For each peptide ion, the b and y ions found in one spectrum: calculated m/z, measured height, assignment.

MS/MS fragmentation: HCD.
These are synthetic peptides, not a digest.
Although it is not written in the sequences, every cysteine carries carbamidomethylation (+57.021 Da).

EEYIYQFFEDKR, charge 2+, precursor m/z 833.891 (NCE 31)
175.119 24 y1
259.092 100 b2
303.214 94 y2
418.241 13 y3
422.156 90 b3
485.243 3 y7++
535.240 17 b4
547.283 12 y4
566.775 17 y8++
623.317 9 y9++
694.352 29 y5
698.303 5 b5
704.848 14 y10++
769.370 2 y11++
826.362 2 b6
841.420 51 y6
969.479 43 y7
973.430 1 b7
1132.542 91 y8
1245.626 19 y9
1408.690 8 y10

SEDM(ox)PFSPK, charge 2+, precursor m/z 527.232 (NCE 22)
147.113 13 y1
217.082 41 b2
244.166 29 y2
331.198 23 y3
332.109 25 b3
419.194 30 y7++
479.144 29 b4
483.715 6 y8++
575.319 68 y5
722.354 18 y6
723.265 8 b6
810.297 12 b7
837.381 100 y7

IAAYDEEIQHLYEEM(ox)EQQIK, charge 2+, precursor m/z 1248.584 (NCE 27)
388.255 50 y3
516.314 50 y4
792.341 75 b7
905.425 50 b8
921.435 50 y7
981.959 50 y15++
1033.484 50 b9
1039.473 25 y16++
1050.477 50 y8
1118.989 50 b18++
1156.523 50 y18++
1170.543 75 b10
1175.531 50 b19++
1213.541 100 y9
1283.627 100 b11
1326.625 75 y10
1446.690 75 b12
1463.683 75 y11
1575.733 50 b13
1591.742 25 y12
1704.775 50 b14

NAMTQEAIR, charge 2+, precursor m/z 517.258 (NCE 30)
175.119 12 y1
186.087 40 b2
288.203 5 y2
308.674 1 y5++
317.128 21 b3
359.198 3 y6++
359.240 11 y3
418.175 3 b4
424.718 3 y7++
488.283 19 y4
616.341 31 y5
717.389 100 y6
848.429 87 y7
919.467 6 y8

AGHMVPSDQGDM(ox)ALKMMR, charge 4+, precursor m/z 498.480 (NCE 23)
129.066 1 b2
248.620 2 b5++
266.125 7 b3
283.151 7 y4++
297.147 18 b6++
340.663 10 b7++
397.165 19 b4
398.176 18 b8++
399.524 6 y10+++
437.867 5 y11+++
448.729 14 y7++
462.206 11 b9++
490.716 3 b10++
496.234 86 b5
506.243 8 y8++
534.754 100 y9++
593.286 1 b6
598.783 51 y10++
656.296 41 y11++
680.318 8 b7
699.812 25 y12++
748.339 7 y13++
795.345 7 b8

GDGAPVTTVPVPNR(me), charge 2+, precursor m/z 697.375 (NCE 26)
230.077 9 b3
301.114 13 b4
398.167 3 b5
400.230 12 y3
497.235 10 b6
499.299 3 y4
547.322 56 y10++
582.840 2 y11++
596.352 100 y5
598.283 5 b7
695.420 16 y6
699.331 4 b8
796.468 19 y7
798.399 8 b9
897.515 32 y8
994.520 2 b11
996.584 5 y9
1093.636 39 y10

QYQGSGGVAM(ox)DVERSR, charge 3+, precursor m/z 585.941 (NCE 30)
175.119 2 y1
292.129 11 b2
323.685 8 y5++
418.252 2 y3
420.188 2 b3
490.235 11 y8++
539.769 6 y9++
568.280 16 y10++
596.791 32 y11++
640.307 19 y12++
646.363 4 y5
668.817 100 y13++
732.847 41 y14++
814.378 11 y15++

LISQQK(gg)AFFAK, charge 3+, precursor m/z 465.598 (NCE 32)
147.113 63 y1
183.113 12 y3++
218.150 64 y2
227.175 37 b2
365.218 56 y3
442.253 4 b7++
477.264 8 y7++
512.287 60 y4
515.788 13 b8++
541.293 9 y8++
583.324 100 y5
584.809 42 y9++
641.351 10 y10++
825.462 55 y6
953.520 58 y7
1081.579 6 y8
1168.611 5 y9